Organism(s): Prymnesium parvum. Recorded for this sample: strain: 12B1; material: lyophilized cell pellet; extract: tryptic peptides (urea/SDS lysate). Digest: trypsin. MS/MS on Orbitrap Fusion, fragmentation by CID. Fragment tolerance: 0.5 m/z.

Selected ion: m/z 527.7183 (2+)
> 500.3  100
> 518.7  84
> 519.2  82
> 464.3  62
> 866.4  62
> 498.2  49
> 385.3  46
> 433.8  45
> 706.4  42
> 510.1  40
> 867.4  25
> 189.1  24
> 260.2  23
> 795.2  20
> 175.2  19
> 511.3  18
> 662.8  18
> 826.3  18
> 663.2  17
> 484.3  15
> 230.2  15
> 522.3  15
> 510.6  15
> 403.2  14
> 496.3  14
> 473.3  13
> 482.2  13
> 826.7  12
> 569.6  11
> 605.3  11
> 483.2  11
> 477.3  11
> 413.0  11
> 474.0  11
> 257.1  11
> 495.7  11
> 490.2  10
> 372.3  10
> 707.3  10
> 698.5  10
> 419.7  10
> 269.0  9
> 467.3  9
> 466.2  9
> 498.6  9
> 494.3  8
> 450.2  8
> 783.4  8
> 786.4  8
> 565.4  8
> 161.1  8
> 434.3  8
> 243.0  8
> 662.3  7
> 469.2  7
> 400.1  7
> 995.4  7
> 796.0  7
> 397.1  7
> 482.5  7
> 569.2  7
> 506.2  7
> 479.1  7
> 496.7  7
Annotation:
ion	m/z
a2	161.1
b2	189.1
y2	260.2
y7(2+)	433.8
b4	450.2
y8(2+)	477.3
y4	490.2
precursor-H2O(2+)	518.7
b5	565.4
y5	605.3
b6-H2O	662.3
y6	706.4
y6 13C	707.3
b7	795.2
y7	866.4
y7 13C	867.4
Interpretation: TSC(+57.02)TDDDLK (99%)
Matched intensity: 32%; Cleavages seen: 6 of 8; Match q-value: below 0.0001; Organism: Prymnesium parvum; Precursor neutral mass: 1053.422 Da